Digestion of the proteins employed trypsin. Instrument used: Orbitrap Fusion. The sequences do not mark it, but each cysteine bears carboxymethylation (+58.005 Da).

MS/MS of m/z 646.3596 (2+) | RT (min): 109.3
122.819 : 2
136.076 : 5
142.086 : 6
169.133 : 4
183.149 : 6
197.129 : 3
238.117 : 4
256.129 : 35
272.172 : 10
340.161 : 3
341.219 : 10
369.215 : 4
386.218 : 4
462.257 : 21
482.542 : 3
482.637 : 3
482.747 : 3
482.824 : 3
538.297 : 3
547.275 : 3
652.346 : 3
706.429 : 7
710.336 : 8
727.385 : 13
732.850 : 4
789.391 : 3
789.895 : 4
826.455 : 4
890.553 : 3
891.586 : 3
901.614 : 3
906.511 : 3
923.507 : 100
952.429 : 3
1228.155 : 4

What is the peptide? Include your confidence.
[Formyl]-LNIPVNQVNPR, good, 85%

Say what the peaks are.
y2: 272.172
y3: 386.218
y6: 727.385
y7: 826.455
y8: 923.507
y8 2+: 462.257
b1: 142.086
b2: 256.129
b3: 369.215
b8: 906.511
b2-H2O: 238.117
a3: 341.219
internal PV-CO: 169.133
internal PV: 197.129
internal PVNQV: 538.297
internal PVNQVN: 652.346

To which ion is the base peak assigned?
The identity of the m/z 923.507 peak is y8: the last 8 residues (PVNQVNPR), charge 1+.

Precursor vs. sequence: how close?
From the calculated m/z, 646.3595, an error of +0.2 ppm follows.

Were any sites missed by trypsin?
Missed sites: 0.

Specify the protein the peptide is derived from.
Sodium/potassium-transporting ATPase subunit alpha-1 (Atp1a1, Q8VDN2), residues 648 to 658.